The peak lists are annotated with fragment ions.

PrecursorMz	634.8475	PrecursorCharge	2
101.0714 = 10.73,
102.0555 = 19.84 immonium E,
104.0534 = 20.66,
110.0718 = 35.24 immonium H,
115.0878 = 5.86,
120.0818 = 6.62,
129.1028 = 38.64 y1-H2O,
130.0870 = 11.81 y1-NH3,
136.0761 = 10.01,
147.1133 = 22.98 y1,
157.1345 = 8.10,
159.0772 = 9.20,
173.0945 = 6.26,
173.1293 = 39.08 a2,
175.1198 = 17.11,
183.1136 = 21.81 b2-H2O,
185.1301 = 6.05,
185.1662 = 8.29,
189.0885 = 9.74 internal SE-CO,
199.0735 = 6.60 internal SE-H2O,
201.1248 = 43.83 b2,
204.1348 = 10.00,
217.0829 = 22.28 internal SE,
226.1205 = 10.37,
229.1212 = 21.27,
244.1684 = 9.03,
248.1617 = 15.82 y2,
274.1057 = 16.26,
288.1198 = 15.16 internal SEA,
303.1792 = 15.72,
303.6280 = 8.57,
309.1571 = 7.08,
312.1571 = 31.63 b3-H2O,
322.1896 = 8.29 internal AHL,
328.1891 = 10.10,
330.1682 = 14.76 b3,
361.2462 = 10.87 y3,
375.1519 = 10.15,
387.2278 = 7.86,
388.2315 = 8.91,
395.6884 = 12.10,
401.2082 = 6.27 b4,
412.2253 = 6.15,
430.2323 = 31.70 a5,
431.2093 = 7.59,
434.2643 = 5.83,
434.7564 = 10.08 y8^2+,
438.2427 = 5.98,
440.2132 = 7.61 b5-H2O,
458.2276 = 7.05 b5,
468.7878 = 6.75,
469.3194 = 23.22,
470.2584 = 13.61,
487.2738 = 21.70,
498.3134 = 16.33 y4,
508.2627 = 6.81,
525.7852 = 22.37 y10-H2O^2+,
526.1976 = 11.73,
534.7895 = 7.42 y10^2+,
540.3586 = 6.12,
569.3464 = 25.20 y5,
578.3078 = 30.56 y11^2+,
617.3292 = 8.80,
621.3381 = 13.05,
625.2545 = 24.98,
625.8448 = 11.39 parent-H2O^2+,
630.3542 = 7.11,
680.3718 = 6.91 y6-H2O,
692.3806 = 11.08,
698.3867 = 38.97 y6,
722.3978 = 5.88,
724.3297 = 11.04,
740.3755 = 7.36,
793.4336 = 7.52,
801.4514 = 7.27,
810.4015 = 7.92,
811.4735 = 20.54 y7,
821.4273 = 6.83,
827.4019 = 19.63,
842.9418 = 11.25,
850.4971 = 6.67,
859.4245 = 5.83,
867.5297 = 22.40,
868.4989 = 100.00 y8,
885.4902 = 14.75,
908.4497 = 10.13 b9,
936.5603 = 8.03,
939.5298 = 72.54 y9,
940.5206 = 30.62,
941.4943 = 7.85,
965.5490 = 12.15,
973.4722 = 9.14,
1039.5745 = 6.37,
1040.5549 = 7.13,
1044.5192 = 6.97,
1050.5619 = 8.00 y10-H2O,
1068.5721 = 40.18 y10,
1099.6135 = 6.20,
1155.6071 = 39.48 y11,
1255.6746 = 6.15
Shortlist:
  LSEAGLEAHLTK | high, 99%
Molecular formula: C55H93N15O19 | Precursor mass error: +2.5 ppm | Bonds covered: 11 of 11 | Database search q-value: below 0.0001 | Measured neutral mass: 1267.680 Da

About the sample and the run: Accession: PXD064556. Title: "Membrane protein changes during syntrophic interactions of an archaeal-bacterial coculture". The study covers Nitratidesulfovibrio vulgaris str. Hildenborough and Methanococcus maripaludis S2. Cleaved with trypsin. Instrument: Orbitrap Exploris 480 (fragmentation by HCD).